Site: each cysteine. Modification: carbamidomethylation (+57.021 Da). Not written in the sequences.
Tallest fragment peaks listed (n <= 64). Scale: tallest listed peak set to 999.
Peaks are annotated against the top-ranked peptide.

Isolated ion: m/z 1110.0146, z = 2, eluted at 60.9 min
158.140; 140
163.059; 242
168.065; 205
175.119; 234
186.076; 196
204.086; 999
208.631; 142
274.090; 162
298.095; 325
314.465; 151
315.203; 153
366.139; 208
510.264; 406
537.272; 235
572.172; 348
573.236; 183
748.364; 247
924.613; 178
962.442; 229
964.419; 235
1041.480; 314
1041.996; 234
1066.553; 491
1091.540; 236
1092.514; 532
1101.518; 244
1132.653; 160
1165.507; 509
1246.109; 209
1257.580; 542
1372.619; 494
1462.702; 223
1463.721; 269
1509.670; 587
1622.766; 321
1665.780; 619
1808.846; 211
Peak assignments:
175.119	y1
298.095	b2
510.264	y4
962.442	b8
1041.480	y18^2
1101.518	precursor-17^2
1257.580	y11
1372.619	y12
1509.670	y13
1622.766	y14
1808.846	y16
Hits:
#1 HCISVIHDGQQTAFDFTSR | 99%
Error: -3.6 ppm | Bonds covered: 9 of 18 | Observed mass: 2218.015 Da

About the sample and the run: Sampled organism(s): Homo sapiens. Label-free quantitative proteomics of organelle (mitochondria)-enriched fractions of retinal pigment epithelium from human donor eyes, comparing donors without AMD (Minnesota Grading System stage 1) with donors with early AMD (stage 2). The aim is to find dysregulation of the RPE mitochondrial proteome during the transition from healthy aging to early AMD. Experimental condition: material: retinal pigment epithelium, organelle-enriched fraction; clinical group: early AMD (Minnesota Grading System stage 2). The protease here was trypsin. The instrument in this experiment was Orbitrap Fusion Lumos.